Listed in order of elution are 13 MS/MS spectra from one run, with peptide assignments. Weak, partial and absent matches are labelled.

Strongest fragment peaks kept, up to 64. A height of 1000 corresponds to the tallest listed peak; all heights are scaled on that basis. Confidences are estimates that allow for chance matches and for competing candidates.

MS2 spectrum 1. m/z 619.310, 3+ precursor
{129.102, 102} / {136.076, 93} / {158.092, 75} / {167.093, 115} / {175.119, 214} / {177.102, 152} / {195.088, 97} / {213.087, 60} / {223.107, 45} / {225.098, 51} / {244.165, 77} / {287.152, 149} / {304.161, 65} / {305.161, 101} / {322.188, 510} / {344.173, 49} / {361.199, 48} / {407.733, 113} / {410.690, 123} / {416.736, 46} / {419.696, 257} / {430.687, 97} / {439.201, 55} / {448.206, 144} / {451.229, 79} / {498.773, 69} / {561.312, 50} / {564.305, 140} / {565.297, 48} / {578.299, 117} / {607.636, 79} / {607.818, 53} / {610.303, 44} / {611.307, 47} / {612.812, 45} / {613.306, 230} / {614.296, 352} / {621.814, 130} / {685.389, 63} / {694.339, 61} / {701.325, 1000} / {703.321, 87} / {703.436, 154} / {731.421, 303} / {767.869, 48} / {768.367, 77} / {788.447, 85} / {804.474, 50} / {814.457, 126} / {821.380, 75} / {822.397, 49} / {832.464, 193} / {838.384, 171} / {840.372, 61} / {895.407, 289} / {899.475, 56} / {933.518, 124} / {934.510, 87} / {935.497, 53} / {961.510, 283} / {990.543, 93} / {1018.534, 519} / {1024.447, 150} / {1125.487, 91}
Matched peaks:
* 175.119 = y1 +R
* 322.188 = y2 +F
* 451.229 = y3 +E
* 614.296 = y4 +Y
* 701.325 = y5 +S
* 838.384 = y6 +H
* 419.696 = y6++
* 895.407 = y7 +G
* 448.206 = y7++
* 1024.447 = y8 +E
* 1125.487 = y9 +T
* 361.199 = b2 +[Carbamidomethyl]-FR
* 561.312 = b4 +VT
* 731.421 = b6 +GL
* 832.464 = b7 +T
* 416.736 = b7++
* 961.510 = b8 +E
* 1018.534 = b9 +G
* 578.299 = b10++ +H
* 621.814 = b11++ +S
* 767.869 = b13++ +YE
* 158.092 = y1-NH3
* 305.161 = y2-NH3
* 410.690 = y6-H2O++
* 439.201 = y7-H2O++
* 344.173 = b2-NH3
* 814.457 = b7-H2O
* 407.733 = b7-H2O++
* 612.812 = b11-H2O++
* 694.339 = b12-H2O++
* 177.102 = a1
* 804.474 = a7
* 933.518 = a8
* 990.543 = a9
* 613.306 = precursor-H2O+++
* 167.093 = internal-GH-CO
* 195.088 = internal-GH
* 225.098 = internal-HS
* 136.076 = imm(Y)
* 768.367 = b13++ iso1
Best match: [Carbamidomethyl]-FRVTGLTEGHSYEFR
Probability correct: 70%
Other possibilities: n/a
Measured neutral mass: 1854.908 Da

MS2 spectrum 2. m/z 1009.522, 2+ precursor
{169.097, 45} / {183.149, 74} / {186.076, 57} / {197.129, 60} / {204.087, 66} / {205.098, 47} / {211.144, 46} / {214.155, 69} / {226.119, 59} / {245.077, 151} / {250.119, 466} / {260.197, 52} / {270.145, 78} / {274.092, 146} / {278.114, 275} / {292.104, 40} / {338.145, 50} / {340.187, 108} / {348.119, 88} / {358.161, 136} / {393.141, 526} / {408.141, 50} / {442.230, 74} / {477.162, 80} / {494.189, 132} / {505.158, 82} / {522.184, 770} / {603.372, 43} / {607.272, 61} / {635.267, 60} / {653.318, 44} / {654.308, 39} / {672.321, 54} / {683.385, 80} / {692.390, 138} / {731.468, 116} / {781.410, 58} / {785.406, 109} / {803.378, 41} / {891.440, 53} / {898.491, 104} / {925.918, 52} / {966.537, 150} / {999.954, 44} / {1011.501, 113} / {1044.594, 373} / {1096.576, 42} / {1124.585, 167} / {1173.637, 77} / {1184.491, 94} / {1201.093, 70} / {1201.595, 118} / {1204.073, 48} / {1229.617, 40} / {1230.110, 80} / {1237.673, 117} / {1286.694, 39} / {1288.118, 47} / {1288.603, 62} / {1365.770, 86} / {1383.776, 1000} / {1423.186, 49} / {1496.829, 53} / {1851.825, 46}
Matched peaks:
* 260.197 = y2 +LK
* 603.372 = y5 +TEI
* 731.468 = y6 +K
* 1044.594 = y9 +PTD
* 1173.637 = y10 +E
* 1383.776 = y12 +PL
* 692.390 = y12++
* 278.114 = b2 +[Carbamidomethyl]-GY
* 393.141 = b3 +D
* 522.184 = b4 +E
* 635.267 = b5 +I
* 1365.770 = y12-H2O
* 683.385 = y12-H2O++
* 250.119 = a2
* 494.189 = a4
* 607.272 = a5
* 183.149 = internal-IP-CO
* 211.144 = internal-IP
* 245.077 = internal-DE
* 340.187 = internal-EIP
* 358.161 = internal-DEI
* 408.141 = internal-YDE
* 442.230 = internal-PTDK
* 653.318 = internal-PLEPTD
* 672.321 = internal-PTDKTE
Best match: [Carbamidomethyl]-GYDEIPLEPTDKTEILK
Probability correct: 70%
Other possibilities: n/a
Measured neutral mass: 2017.029 Da

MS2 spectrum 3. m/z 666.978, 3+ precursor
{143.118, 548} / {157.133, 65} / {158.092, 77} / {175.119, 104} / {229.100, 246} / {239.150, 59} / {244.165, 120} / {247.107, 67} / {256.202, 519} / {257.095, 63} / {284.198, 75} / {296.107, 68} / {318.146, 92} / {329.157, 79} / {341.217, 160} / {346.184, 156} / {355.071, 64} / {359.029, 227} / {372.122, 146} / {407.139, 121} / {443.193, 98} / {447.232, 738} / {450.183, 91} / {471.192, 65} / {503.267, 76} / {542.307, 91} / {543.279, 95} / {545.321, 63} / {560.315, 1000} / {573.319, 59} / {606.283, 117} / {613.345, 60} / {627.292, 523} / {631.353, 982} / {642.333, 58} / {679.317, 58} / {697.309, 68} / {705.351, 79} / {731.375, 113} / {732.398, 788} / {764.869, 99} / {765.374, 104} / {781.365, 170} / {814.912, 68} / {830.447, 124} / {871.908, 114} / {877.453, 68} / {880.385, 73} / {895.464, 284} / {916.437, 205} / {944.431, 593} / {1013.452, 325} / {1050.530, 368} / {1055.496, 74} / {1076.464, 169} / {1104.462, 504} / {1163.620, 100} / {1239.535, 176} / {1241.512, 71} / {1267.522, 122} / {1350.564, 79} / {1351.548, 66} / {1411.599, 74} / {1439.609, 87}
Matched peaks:
* 175.119 = y1 +R
* 346.184 = y3 +NG
* 447.232 = y4 +T
* 560.315 = y5 +L
* 631.353 = y6 +A
* 732.398 = y7 +T
* 895.464 = y8 +Y
* 1055.496 = y9 +C[Carbamidomethyl]
* 764.869 = y13++
* 257.095 = b2 +C[Pyro-carbamidomethyl]I
* 372.122 = b3 +D
* 471.192 = b4 +V
* 627.292 = b5 +R
* 781.365 = b7 +PG
* 944.431 = b8 +Y
* 1104.462 = b9 +C[Carbamidomethyl]
* 1267.522 = b10 +Y
* 1439.609 = b12 +TA
* 158.092 = y1-NH3
* 329.157 = y3-NH3
* 542.307 = y5-H2O
* 613.345 = y6-H2O
* 877.453 = y8-H2O
* 1350.564 = b11-H2O
* 1351.548 = b11-NH3
* 229.100 = a2
* 443.193 = a4
* 916.437 = a8
* 1076.464 = a9
* 1239.535 = a10
* 318.146 = internal-PGY
* 765.374 = y13++ iso1
Best match: C[Pyro-carbamidomethyl]IDVRPGYC[Carbamidomethyl]YTALTNGR
Probability correct: 75%
Other possibilities: n/a
Measured neutral mass: 1997.912 Da

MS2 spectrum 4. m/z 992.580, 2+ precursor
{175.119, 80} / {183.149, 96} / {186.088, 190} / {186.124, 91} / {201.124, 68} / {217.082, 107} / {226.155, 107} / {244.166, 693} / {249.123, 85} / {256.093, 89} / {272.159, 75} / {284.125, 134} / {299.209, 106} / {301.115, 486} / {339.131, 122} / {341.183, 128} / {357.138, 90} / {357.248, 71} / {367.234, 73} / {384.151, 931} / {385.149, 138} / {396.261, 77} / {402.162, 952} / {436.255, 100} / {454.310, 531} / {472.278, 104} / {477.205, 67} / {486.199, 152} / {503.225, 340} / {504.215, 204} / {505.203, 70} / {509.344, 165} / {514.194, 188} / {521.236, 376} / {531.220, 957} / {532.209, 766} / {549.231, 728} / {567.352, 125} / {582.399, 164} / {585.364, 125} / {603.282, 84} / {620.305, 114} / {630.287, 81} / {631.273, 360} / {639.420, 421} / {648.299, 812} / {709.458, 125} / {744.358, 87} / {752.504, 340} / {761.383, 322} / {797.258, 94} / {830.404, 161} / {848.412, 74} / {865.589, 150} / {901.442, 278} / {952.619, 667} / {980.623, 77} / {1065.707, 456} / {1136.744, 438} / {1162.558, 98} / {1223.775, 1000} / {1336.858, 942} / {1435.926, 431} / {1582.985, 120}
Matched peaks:
* 244.166 = y2 +PK
* 357.248 = y3 +L
* 582.399 = y5 +KP
* 639.420 = y6 +G
* 752.504 = y7 +L
* 865.589 = y8 +I
* 952.619 = y9 +S
* 1065.707 = y10 +I
* 1136.744 = y11 +A
* 1223.775 = y12 +S
* 1336.858 = y13 +L
* 1435.926 = y14 +V
* 1582.985 = y15 +F
* 186.088 = b2 +[Carbamidomethyl]-AG
* 301.115 = b3 +D
* 402.162 = b4 +T
* 549.231 = b5 +F
* 648.299 = b6 +V
* 761.383 = b7 +L
* 848.412 = b8 +S
* 226.155 = y2-H2O
* 709.458 = y14-H2O++
* 384.151 = b4-H2O
* 531.220 = b5-H2O
* 630.287 = b6-H2O
* 830.404 = b8-H2O
* 901.442 = b9-H2O
* 521.236 = a5
* 620.305 = a6
* 186.124 = internal-GK
* 201.124 = internal-LS
* 217.082 = internal-DT
* 249.123 = internal-TF
* 272.159 = internal-LSA
* 299.209 = internal-LGK
* 396.261 = internal-LGKP
Best match: [Carbamidomethyl]-AGDTFVLSAISILGKPLPK
Probability correct: 70%
Other possibilities: n/a
Measured neutral mass: 1983.145 Da

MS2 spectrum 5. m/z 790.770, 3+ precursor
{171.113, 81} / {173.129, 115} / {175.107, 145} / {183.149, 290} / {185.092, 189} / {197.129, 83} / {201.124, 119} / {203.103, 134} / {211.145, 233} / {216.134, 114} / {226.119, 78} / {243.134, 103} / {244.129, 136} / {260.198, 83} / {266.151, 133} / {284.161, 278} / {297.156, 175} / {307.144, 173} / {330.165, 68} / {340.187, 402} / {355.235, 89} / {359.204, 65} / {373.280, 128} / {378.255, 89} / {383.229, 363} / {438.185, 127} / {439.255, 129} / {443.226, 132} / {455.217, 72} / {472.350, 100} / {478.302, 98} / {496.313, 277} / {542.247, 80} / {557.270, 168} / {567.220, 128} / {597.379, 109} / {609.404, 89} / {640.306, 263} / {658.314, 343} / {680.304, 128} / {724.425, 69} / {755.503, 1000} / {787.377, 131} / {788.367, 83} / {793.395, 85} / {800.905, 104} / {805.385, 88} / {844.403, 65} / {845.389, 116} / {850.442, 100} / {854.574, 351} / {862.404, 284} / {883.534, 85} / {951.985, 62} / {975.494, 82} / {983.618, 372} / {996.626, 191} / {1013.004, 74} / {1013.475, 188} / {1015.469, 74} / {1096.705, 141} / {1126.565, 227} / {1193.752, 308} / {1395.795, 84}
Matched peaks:
* 260.198 = y2 +IK
* 373.280 = y3 +I
* 472.350 = y4 +V
* 755.503 = y7 +PSV
* 378.255 = y7++
* 854.574 = y8 +V
* 983.618 = y9 +E
* 1096.705 = y10 +L
* 1193.752 = y11 +P
* 597.379 = y11++
* 1395.795 = y13 +SD
* 244.129 = b2 +[Carbamidomethyl]-VS
* 443.226 = b4 +AQ
* 557.270 = b5 +N
* 658.314 = b6 +T
* 805.385 = b7 +F
* 862.404 = b8 +G
* 975.494 = b9 +I
* 226.119 = b2-H2O
* 297.156 = b3-H2O
* 640.306 = b6-H2O
* 787.377 = b7-H2O
* 788.367 = b7-NH3
* 844.403 = b8-H2O
* 845.389 = b8-NH3
* 216.134 = a2
* 171.113 = internal-GI
* 173.129 = internal-IS-CO
* 183.149 = internal-PL-CO
* 185.092 = internal-PS
* 197.129 = internal-VP
* 201.124 = internal-IS
* 211.145 = internal-PL
* 243.134 = internal-LE
* 266.151 = internal-VPS-H2O
* 284.161 = internal-VPS
* 340.187 = internal-PLE
* 383.229 = internal-VPSV
* 439.255 = internal-PLEV
* 455.217 = internal-DPLE
* 496.313 = internal-PSVVI
Best match: [Carbamidomethyl]-VSAQNTFGISDPLEVPSVVIIK
Probability correct: 70%
Other possibilities: n/a
Measured neutral mass: 2369.288 Da

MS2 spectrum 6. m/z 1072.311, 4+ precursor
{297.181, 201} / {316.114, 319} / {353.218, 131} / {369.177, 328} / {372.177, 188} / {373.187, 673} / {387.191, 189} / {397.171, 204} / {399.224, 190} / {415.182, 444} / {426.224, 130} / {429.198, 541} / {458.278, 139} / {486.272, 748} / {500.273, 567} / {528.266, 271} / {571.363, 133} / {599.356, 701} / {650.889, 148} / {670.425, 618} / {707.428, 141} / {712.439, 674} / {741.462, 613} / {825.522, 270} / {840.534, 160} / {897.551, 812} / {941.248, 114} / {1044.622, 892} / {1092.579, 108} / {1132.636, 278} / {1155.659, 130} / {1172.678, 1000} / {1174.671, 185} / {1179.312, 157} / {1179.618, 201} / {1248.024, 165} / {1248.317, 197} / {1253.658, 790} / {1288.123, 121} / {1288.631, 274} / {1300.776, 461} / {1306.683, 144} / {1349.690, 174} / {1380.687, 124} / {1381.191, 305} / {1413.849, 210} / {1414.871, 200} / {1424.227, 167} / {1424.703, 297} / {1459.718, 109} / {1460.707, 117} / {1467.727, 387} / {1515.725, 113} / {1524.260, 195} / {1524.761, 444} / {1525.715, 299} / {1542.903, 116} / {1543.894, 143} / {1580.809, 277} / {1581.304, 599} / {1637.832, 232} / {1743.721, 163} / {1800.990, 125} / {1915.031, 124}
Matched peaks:
* 670.425 = y6
* 741.462 = y7 +A
* 840.534 = y8 +V
* 897.551 = y9 +G
* 1044.622 = y10 +F
* 1172.678 = y11 +Q
* 1300.776 = y12 +K
* 650.889 = y12++
* 1413.849 = y13 +L
* 707.428 = y13++
* 1542.903 = y14 +E
* 1915.031 = y18
* 1288.123 = y24++
* 1380.687 = y26++ +GK
* 1467.727 = y28++ +SS
* 1524.260 = y29++ +I
* 1580.809 = y30++ +L
* 1253.658 = y35+++
* 372.177 = b3 +IEE
* 429.198 = b4 +G
* 528.266 = b5 +V
* 1155.659 = y11-NH3
* 500.273 = a5
* 316.114 = internal-EEG
* 373.187 = internal-PQF
* 415.182 = internal-EEGV
* 486.272 = internal-PQFL
* 599.356 = internal-PQFLI
* 712.439 = internal-PQFLIL
* 1288.631 = y24++ iso1
* 1381.191 = y26++ iso1
* 1524.761 = y29++ iso1
* 1543.894 = y14 iso1
* 1581.304 = y30++ iso1
Best match: IEEGVPQFLILISSGKSDDEVDDS[Formyl]AAELKQFGVAPLTIAR
Probability correct: 25%
Other possibilities: IEEGVPQFLILISSGKS[Formyl]DDEVDDSAAELKQFGVAPLTIAR, 10%
The peaks do not settle the modification site.
Measured neutral mass: 4285.215 Da

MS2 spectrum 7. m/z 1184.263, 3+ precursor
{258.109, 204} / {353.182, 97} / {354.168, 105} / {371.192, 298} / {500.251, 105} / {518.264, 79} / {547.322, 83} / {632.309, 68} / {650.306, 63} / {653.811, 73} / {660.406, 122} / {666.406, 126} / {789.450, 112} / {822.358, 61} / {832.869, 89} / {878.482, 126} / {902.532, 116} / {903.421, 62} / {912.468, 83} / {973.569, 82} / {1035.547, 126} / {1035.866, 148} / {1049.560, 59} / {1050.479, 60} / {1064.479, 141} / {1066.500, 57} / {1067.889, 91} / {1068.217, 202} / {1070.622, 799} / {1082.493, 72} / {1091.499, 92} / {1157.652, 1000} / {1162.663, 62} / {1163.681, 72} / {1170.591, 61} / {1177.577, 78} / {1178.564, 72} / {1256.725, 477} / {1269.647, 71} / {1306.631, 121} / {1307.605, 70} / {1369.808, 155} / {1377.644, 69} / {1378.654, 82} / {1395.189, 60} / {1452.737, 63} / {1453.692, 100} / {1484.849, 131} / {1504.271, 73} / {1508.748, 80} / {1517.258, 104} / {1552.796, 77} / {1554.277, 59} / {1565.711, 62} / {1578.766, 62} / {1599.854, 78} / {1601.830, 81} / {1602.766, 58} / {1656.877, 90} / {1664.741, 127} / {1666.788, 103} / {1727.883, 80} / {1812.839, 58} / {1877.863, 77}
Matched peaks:
* 547.322 = y5
* 660.406 = y6 +L
* 789.450 = y7 +E
* 902.532 = y8 +L
* 973.569 = y9 +A
* 1070.622 = y10 +P
* 1157.652 = y11 +S
* 1256.725 = y12 +V
* 1369.808 = y13 +L
* 1484.849 = y14 +D
* 1599.854 = y15 +D
* 1656.877 = y16 +G
* 1395.189 = y27++
* 1517.258 = y29++ +PF
* 258.109 = b2 +QE
* 371.192 = b3 +L
* 518.264 = b4 +F
* 1091.499 = b20++
* 1508.748 = y29-NH3++
* 353.182 = b3-H2O
* 354.168 = b3-NH3
* 500.251 = b4-H2O
* 903.421 = b16-H2O++
* 1877.863 = b17-NH3
* 1082.493 = b20-H2O++
* 650.306 = internal-PFGPGH[Carbamidomethyl]
Best match: QELFPFGPGH[Carbamidomethyl]GDLELEAGDDLVSPALELSTALR
Probability correct: 35%
Other possibilities: QELFPFGPGHGDLE[Carbamidomethyl]LEAGDDLVSPALELSTALR, 20%; QELFPFGPGHGDLELE[Carbamidomethyl]AGDDLVSPALELSTALR, 15%
The peaks do not settle the modification site.
Measured neutral mass: 3549.767 Da

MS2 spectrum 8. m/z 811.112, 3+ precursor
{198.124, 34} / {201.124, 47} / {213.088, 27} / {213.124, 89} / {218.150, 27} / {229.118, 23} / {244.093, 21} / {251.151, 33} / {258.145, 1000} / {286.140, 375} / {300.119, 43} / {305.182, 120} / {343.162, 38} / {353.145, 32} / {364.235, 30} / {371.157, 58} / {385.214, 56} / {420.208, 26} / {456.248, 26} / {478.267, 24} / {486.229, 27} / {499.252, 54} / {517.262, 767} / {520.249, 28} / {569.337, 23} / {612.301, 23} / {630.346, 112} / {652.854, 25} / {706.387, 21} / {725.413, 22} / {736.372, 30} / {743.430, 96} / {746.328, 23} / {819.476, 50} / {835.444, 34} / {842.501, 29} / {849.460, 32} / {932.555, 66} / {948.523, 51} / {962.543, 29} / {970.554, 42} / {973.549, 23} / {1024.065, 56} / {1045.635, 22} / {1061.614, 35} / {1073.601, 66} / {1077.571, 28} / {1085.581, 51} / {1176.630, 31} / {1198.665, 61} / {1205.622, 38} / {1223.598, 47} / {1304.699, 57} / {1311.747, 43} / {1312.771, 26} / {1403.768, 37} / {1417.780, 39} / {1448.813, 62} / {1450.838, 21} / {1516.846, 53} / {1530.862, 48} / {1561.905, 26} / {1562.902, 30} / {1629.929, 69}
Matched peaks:
* 218.150 = y2 +AK
* 305.182 = y3 +S
* 420.208 = y4 +D
* 517.262 = y5 +P
* 630.346 = y6 +I
* 743.430 = y7 +L
* 842.501 = y8 +V
* 970.554 = y9 +Q
* 1085.581 = y10 +D
* 1198.665 = y11 +I
* 1311.747 = y12 +L
* 1448.813 = y13 +H
* 1561.905 = y14 +I
* 973.549 = y18++
* 1024.065 = y19++ +T
* 1073.601 = y20++ +V
* 286.140 = b2 +[Carbamidomethyl]-DI
* 385.214 = b3 +V
* 201.124 = y2-NH3
* 499.252 = y5-H2O
* 725.413 = y7-H2O
* 258.145 = a2
* 213.088 = internal-PD
* 229.118 = internal-ID
* 244.093 = internal-DQ
* 251.151 = internal-IH
* 300.119 = internal-PDS
* 343.162 = internal-DQV
* 364.235 = internal-IHL
* 371.157 = internal-PDSA
* 456.248 = internal-IDQV
* 1562.902 = y14 iso1
Best match: [Carbamidomethyl]-DIVTNNGVIHLIDQVLIPDSAK
Probability correct: 70%
Other possibilities: n/a
Measured neutral mass: 2430.314 Da

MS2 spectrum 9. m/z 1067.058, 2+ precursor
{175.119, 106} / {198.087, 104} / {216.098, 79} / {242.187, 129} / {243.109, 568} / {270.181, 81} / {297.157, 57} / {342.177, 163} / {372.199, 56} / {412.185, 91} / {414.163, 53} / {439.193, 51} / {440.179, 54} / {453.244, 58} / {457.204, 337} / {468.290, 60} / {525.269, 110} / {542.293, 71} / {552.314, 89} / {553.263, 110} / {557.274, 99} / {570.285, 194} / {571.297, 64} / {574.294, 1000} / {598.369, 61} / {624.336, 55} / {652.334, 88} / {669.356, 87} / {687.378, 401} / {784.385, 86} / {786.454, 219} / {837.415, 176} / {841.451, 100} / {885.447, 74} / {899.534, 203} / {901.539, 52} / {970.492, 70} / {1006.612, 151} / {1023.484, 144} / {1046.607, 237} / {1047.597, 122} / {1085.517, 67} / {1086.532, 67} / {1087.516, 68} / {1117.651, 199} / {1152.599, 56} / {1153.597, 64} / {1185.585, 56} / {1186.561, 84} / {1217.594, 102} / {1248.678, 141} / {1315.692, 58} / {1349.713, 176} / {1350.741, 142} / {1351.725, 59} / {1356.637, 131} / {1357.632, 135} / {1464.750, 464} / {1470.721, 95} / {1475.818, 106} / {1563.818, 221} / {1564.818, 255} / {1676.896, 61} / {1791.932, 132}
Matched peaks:
* 175.119 = y1 +R
* 574.294 = y5
* 687.378 = y6 +I
* 786.454 = y7 +V
* 899.534 = y8 +L
* 1046.607 = y9 +F
* 1248.678 = y11 +MA
* 1349.713 = y12 +T
* 1464.750 = y13 +D
* 1563.818 = y14 +V
* 1676.896 = y15 +L
* 1791.932 = y16 +D
* 243.109 = b2 +[Carbamidomethyl]-GQ
* 342.177 = b3 +V
* 457.204 = b4 +D
* 570.285 = b5 +L
* 669.356 = b6 +V
* 784.385 = b7 +D
* 1087.516 = b10 +TMA
* 557.274 = y5-NH3
* 439.193 = b4-H2O
* 440.179 = b4-NH3
* 553.263 = b5-NH3
* 652.334 = b6-NH3
* 542.293 = a5
* 1564.818 = y14 iso1
Best match: [Carbamidomethyl]-GQVDLVDTMAFLVIPNSTR
Probability correct: 50%
Other possibilities: n/a
Measured neutral mass: 2132.101 Da

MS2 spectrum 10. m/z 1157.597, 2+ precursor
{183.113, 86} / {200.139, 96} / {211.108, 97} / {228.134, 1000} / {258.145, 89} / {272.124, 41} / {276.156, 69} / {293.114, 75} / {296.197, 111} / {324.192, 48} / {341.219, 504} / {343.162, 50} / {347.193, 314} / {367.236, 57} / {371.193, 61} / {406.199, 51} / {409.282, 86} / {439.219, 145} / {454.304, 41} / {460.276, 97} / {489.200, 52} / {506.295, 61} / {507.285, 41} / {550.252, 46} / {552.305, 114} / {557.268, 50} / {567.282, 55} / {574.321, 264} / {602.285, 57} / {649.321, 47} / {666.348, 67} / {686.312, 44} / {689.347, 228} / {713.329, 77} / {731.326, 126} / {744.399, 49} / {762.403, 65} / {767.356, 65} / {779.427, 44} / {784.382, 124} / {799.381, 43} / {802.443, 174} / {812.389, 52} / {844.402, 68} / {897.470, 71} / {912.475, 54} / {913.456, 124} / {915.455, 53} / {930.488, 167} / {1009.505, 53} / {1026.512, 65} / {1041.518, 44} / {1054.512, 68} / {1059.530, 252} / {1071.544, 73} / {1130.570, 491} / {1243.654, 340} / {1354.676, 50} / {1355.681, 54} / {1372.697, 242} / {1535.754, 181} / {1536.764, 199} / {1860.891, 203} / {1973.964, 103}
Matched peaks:
* 276.156 = y2 +EK
* 347.193 = y3 +A
* 460.276 = y4 +I
* 574.321 = y5 +N
* 689.347 = y6 +D
* 930.488 = y8 +QL
* 1059.530 = y9 +E
* 1130.570 = y10 +A
* 1243.654 = y11 +L
* 1372.697 = y12 +E
* 1535.754 = y13 +Y
* 1860.891 = y16 +DLD[Dehydrated]
* 1973.964 = y17 +L
* 228.134 = b2 +LN
* 341.219 = b3 +L
* 454.304 = b4 +L
* 779.427 = b7 +DLD[Dehydrated]
* 1071.544 = b9 +YE
* 258.145 = y2-H2O
* 912.475 = y8-H2O
* 913.456 = y8-NH3
* 1041.518 = y9-H2O
* 557.268 = y10-NH3++
* 1354.676 = y12-H2O
* 1355.681 = y12-NH3
* 211.108 = b2-NH3
* 324.192 = b3-NH3
* 552.305 = b5-NH3
* 762.403 = b7-NH3
* 1054.512 = b9-NH3
* 200.139 = a2
* 293.114 = internal-YE
* 343.162 = internal-LDN
* 371.193 = internal-EQL
* 406.199 = internal-YEL
* 439.219 = internal-LDLD[Dehydrated]
* 489.200 = internal-DLD[Dehydrated]Y
* 1536.764 = y13 iso1
Best match: LNLLDLD[Dehydrated]YELAEQLDNIAEK
Probability correct: 70%
Other possibilities: LNLLD[Dehydrated]LDYELAEQLDNIAEK, 15%
The peaks do not settle the modification site.
Measured neutral mass: 2313.179 Da

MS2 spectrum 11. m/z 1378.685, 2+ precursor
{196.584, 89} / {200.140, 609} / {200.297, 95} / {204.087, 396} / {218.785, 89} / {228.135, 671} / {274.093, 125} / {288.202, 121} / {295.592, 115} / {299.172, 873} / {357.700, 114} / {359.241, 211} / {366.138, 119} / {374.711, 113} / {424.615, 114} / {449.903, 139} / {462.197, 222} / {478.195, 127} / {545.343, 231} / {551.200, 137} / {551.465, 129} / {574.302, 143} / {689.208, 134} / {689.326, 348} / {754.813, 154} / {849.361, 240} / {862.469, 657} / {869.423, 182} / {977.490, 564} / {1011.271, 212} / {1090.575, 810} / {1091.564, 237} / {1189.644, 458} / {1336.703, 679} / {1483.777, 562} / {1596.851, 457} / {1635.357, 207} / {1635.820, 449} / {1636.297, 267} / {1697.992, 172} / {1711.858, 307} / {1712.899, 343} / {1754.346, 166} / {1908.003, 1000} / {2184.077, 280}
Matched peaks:
* 288.202 = y2 +LR
* 359.241 = y3 +A
* 545.343 = y5 +SV
* 862.469 = y8 +TSE
* 977.490 = y9 +D
* 1090.575 = y10 +L
* 1189.644 = y11 +V
* 1336.703 = y12 +F
* 1483.777 = y13 +F
* 1596.851 = y14 +L
* 1908.003 = y17 +PVD
* 228.135 = b2 +[Carbamidomethyl]-AV
* 299.172 = b3 +A
* 574.302 = b5 +FQ
* 689.326 = b6 +D
* 849.361 = b7 +C[Carbamidomethyl]
* 200.140 = a2
* 462.197 = internal-AFQD
Best match: [Carbamidomethyl]-AVAFQDC[Carbamidomethyl]PVDLFFVLDTSESVALR
Probability correct: 75%
Other possibilities: n/a
Measured neutral mass: 2755.355 Da

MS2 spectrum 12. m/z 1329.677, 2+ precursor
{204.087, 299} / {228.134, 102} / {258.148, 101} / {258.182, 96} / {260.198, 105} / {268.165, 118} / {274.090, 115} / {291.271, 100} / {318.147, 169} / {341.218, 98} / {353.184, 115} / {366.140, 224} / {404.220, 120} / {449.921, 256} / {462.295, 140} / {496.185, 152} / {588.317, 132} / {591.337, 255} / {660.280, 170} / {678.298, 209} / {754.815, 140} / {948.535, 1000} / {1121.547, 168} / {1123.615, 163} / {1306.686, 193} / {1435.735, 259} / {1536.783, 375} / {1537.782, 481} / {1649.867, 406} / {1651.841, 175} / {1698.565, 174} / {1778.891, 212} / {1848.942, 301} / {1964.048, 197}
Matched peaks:
* 260.198 = y2 +LK
* 462.295 = y4 +TT
* 591.337 = y5 +E
* 948.535 = y8 +PLF
* 1306.686 = y11 +ETQ
* 1435.735 = y12 +E
* 1536.783 = y13 +T
* 1649.867 = y14 +L
* 1848.942 = y16 +AQ
* 496.185 = b4
* 1121.547 = b10
* 318.147 = b3-H2O
* 678.298 = b6-H2O
* 1537.782 = y13 iso1
Best match: STFC[Carbamidomethyl]SIIAQLTEETQPLFETTLK selected as M+1
Probability correct: 90%
Other possibilities: n/a
Elemental formula: C118H189N27O40S; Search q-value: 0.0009; Organism: Sus scrofa; Measured neutral mass: 2657.339 Da (M+1 peak)

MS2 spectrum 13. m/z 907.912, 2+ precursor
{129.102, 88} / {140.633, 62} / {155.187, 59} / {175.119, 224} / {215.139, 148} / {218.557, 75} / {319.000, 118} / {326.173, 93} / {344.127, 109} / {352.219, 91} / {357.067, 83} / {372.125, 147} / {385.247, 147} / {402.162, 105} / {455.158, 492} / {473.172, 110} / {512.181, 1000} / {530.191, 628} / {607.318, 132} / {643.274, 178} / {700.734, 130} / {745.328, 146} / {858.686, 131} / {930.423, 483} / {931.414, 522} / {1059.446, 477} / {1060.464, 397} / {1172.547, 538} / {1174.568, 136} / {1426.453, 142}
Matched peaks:
* 175.119 = y1 +R
* 745.328 = y5
* 930.423 = y7 +GQ
* 1059.446 = y8 +E
* 1172.547 = y9 +L
* 372.125 = b3 +C[Pyro-carbamidomethyl]DI
* 473.172 = b4 +T
* 530.191 = b5 +G
* 643.274 = b6 +L
* 455.158 = b4-H2O
* 512.181 = b5-H2O
* 344.127 = a3
* 215.139 = internal-IT
* 385.247 = internal-ITGL
Best match: C[Pyro-carbamidomethyl]DITGLLEGQEYMFR
Probability correct: 70%
Other possibilities: n/a
Measured neutral mass: 1813.809 Da

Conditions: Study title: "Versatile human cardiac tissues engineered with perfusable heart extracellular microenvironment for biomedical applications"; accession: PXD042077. The sample comes from Sus scrofa domesticus. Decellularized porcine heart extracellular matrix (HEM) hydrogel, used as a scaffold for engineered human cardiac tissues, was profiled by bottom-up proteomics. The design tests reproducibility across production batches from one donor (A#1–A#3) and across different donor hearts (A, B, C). Porcine hearts decellularized and processed to ECM hydrogel; bottom-up proteomics digestion; LC-MS/MS on Q Exactive HF. Sample conditions: material: decellularized heart extracellular matrix hydrogel. Enzyme: trypsin. The spectra come from Q Exactive HF, and fragmentation was by HCD.